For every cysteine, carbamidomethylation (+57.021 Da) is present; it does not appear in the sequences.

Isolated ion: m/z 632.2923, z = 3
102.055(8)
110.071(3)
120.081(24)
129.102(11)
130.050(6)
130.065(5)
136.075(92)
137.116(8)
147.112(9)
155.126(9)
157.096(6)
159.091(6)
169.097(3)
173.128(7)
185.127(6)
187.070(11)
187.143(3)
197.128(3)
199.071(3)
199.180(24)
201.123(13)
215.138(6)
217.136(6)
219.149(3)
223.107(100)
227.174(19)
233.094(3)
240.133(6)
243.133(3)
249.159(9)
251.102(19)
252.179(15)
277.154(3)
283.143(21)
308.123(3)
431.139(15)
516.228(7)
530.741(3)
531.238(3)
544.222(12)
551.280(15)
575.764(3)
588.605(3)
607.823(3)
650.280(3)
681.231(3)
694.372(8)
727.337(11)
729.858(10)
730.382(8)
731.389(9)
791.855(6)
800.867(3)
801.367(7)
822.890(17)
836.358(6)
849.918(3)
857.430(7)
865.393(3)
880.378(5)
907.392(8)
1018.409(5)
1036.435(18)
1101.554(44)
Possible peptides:
* SYGEEDIPFYSSSTGKK	confident
Modified residues: none
Molecular formula: C84H123N19O31
Calculated monoisotopic mass: 1893.8632 Da
Matched intensity: 56%
Source protein: Histone-lysine N-methyltransferase 2A (KMT2A, Q03164)
Position in protein: 2639-2655
Organism: Homo sapiens
Residues whose order the peaks leave open: S1-Y2, E5-D6, P8-F9, S11-K16
Assigned peaks: 223.11 a2+, 136.08 immonium Y, 1101.55 y10+, 120.08 immonium F, 251.10 b2+, 822.89 y15++, 551.28 y10++, 431.14 GEED internal, 129.10 y1-H2O+, 187.07 GE internal, 729.86 y13++, 147.11 y1+, 102.06 immonium E, 694.37 y7+, 857.43 y8+, 607.82 y11++, 308.12 b3+, 681.23 b6+, 233.09 b2-H2O+

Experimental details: This sample is of Homo sapiens origin. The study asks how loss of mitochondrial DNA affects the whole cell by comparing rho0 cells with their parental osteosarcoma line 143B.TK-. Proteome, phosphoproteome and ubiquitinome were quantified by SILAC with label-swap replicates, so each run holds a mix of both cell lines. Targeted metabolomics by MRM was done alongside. Digestion enzyme: trypsin. Fragmentation: HCD.